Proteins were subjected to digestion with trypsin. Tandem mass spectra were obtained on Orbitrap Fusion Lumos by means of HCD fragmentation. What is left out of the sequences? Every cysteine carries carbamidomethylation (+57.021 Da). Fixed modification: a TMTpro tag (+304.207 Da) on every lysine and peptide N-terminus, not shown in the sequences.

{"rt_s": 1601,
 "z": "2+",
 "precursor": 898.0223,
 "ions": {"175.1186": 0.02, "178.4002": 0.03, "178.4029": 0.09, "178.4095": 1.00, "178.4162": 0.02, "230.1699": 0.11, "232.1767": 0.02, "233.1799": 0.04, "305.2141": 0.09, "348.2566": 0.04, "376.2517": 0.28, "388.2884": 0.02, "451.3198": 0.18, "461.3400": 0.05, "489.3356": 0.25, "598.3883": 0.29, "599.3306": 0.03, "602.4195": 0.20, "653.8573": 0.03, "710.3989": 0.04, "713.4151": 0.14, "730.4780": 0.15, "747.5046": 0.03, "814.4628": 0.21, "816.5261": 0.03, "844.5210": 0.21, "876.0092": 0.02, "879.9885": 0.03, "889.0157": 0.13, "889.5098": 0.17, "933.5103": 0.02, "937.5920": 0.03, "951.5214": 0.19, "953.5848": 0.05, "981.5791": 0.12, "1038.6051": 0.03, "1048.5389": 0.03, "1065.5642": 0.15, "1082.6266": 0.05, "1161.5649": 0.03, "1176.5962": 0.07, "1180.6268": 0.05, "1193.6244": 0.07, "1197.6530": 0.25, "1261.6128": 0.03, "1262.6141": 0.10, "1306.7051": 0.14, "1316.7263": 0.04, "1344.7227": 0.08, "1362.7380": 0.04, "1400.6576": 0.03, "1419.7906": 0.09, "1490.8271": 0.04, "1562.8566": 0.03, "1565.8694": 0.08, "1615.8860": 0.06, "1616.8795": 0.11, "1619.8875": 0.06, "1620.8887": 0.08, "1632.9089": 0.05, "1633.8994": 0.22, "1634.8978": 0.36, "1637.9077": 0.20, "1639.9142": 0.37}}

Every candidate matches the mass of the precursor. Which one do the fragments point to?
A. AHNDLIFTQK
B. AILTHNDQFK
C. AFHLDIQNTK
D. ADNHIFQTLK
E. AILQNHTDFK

Candidate E: AILQNHTDFK. Matching the b and y ions to the spectrum gives 5 for A, 13 for B, 5 for C, 5 for D and 21 for E.

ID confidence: near certain, 99%
Fragment annotation: 451.3198 -> y1, 598.3883 -> y2, 713.4151 -> y3, 814.4628 -> y4, 951.5214 -> y5, 1065.5642 -> y6, 1193.6244 -> y7, 1306.7051 -> y8, 653.8573 -> y8++, 1419.7906 -> y9, 710.3989 -> y9++, 376.2517 -> b1, 489.3356 -> b2, 602.4195 -> b3, 730.4780 -> b4, 844.5210 -> b5, 981.5791 -> b6, 1082.6266 -> b7, 1197.6530 -> b8, 599.3306 -> b8++, 1344.7227 -> b9, 933.5103 -> y5-H2O, 1048.5389 -> y6-NH3, 1176.5962 -> y7-NH3, 1180.6268 -> b8-NH3, 348.2566 -> a1, 461.3400 -> a2, 816.5261 -> a5, 953.5848 -> a6, 1316.7263 -> a9, 889.0157 -> precursor-H2O++, 889.5098 -> precursor-NH3++, 305.2141 -> intact tag